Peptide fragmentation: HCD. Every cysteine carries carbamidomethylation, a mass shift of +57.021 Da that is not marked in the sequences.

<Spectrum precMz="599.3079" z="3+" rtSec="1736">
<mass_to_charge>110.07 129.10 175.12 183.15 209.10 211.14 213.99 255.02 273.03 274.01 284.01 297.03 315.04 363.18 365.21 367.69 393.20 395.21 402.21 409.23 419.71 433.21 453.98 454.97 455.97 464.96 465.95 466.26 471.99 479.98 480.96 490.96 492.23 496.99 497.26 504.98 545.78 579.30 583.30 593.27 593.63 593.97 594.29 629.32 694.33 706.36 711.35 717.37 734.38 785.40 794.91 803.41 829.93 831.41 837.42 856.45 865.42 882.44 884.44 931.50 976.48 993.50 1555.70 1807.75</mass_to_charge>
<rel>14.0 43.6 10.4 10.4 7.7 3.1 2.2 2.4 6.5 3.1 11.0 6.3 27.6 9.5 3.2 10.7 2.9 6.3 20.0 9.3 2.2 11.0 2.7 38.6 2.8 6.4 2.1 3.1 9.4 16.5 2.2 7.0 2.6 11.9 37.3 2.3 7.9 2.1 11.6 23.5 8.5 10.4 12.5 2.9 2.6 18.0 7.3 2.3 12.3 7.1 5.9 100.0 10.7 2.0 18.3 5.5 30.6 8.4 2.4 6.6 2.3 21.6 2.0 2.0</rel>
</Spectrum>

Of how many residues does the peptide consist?
It has 16 residues.

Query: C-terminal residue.
Arginine, i.e. R.

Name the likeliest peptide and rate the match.
HARPQSGMKPLTEGMR, 99%

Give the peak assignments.
y1 175.12
y3 363.18
y4 492.23
y5 593.27
y6 706.36
y7 803.41
y7²⁺ 402.21
y8 931.50
y8²⁺ 466.26
y15²⁺ 829.93
b2 209.10
b3 365.21
b7 734.38
b7²⁺ 367.69
b8 865.42
b8²⁺ 433.21
b9 993.50
b9²⁺ 497.26
b10²⁺ 545.78
b13²⁺ 717.37
y7-H2O 785.40
y7-H2O²⁺ 393.20
b9-NH3 976.48
a8 837.42
p-NH3³⁺ 593.63
int PL-CO 183.15
int PL 211.14
imm H 110.07
p-NH3³⁺ 13C 593.97